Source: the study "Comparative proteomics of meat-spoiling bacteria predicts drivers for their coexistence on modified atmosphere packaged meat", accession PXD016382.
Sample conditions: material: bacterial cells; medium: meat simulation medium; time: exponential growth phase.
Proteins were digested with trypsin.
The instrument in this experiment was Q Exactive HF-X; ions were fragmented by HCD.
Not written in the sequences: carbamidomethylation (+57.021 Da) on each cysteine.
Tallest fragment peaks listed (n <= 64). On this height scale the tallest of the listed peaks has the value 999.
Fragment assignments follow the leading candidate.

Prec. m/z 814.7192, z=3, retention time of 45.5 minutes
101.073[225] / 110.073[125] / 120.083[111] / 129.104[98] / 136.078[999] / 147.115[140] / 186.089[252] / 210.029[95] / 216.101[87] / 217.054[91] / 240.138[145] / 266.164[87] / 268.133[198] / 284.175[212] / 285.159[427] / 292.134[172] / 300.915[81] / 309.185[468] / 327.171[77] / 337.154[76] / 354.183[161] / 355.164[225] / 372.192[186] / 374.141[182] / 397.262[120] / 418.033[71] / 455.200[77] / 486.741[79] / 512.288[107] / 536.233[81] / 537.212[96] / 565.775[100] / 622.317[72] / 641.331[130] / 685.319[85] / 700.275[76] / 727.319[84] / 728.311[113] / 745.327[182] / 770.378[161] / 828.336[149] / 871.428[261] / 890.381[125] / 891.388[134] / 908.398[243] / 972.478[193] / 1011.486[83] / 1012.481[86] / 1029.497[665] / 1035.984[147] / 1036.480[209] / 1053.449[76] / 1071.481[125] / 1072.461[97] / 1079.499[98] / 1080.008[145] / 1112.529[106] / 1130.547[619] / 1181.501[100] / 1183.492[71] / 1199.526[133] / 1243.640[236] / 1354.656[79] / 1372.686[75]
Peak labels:
mz,ion
147.12,y1
284.18,y2
397.26,y3
512.29,y4
641.33,y5
770.38,y6
871.43,y7
972.48,y8
486.74,y8++
1029.50,y9
1130.55,y10
565.78,y10++
1243.64,y11
622.32,y11++
1035.98,y17++
1079.50,y18++
186.09,b2
285.16,b3
372.19,b4
745.33,b7
908.40,b8
1199.53,b10
129.10,y1-H2O
266.16,y2-H2O
1011.49,y9-H2O
1012.48,y9-NH3
1112.53,y10-H2O
1354.66,y12-NH3
268.13,b3-NH3
354.18,b4-H2O
355.16,b4-NH3
727.32,b7-H2O
890.38,b8-H2O
1053.45,b9-H2O
1181.50,b10-H2O
101.07,a1
292.13,internal YQ
374.14,internal PEM[Oxidation]
455.20,internal YYQ
537.21,internal PEM[Oxidation]Y
700.28,internal PEM[Oxidation]YY
828.34,internal PEM[Oxidation]YYQ
110.07,imm H
136.08,imm Y
891.39,b8-H2O M+1
1036.48,y17++ M+1
1080.01,y18++ M+1
Possible sequences:
1. QGVSPEM[Oxidation]YYQLTGTTEEDLHK: high, 99%
Matched intensity: 82% | Backbone bonds with an ion: 16 of 20 | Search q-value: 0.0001 | From protein: Trigger factor (tig, A0A4R9CHU2) | Residues whose order the peaks leave open: Q1-G2, P5-M7, Y9-Q10